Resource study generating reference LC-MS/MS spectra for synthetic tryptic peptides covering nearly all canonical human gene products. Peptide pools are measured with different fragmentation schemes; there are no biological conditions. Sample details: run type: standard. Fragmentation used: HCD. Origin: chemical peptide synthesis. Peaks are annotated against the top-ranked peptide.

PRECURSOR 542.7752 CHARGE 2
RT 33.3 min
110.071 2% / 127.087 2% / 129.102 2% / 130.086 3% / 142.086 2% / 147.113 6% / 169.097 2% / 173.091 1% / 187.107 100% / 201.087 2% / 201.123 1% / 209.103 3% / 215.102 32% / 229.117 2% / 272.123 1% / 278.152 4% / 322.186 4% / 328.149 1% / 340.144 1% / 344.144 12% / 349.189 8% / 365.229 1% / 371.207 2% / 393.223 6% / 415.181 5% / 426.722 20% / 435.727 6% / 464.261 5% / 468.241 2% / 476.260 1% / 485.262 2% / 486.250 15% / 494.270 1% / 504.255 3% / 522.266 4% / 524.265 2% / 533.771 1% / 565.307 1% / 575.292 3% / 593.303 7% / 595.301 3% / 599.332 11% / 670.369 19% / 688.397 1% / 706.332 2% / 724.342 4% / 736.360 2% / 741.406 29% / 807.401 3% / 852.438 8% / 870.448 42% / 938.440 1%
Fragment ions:
147.113	y1 +K
278.152	y2 +M
349.189	y3 +A
486.250	y4 +H
599.332	y5 +L
670.369	y6 +A
741.406	y7 +A
371.207	y7²⁺
870.448	y8 +E
435.727	y8²⁺
485.262	y9²⁺ +V
215.102	b2 +DV
344.144	b3 +E
415.181	b4 +A
736.360	b7 +ALH
807.401	b8 +A
938.440	b9 +M
129.102	y1-H2O
130.086	y1-NH3
468.241	y4-H2O
852.438	y8-H2O
426.722	y8-H2O²⁺
476.260	y9-H2O²⁺
187.107	a2
533.771	p-H2O²⁺
173.091	int. EA-CO
201.087	int. EA
201.123	int. VE-CO
209.103	int. HA
229.117	int. VE
272.123	int. EAA
322.186	int. ALH
340.144	int. HAM
393.223	int. AALH
110.071	Imm-H
ID: DVEAALHAMK
Assignment confidence: high, 99%
Theoretical neutral mass: 1083.5383 Da; Bond coverage: 9 of 9; Precursor neutral mass: 1083.536 Da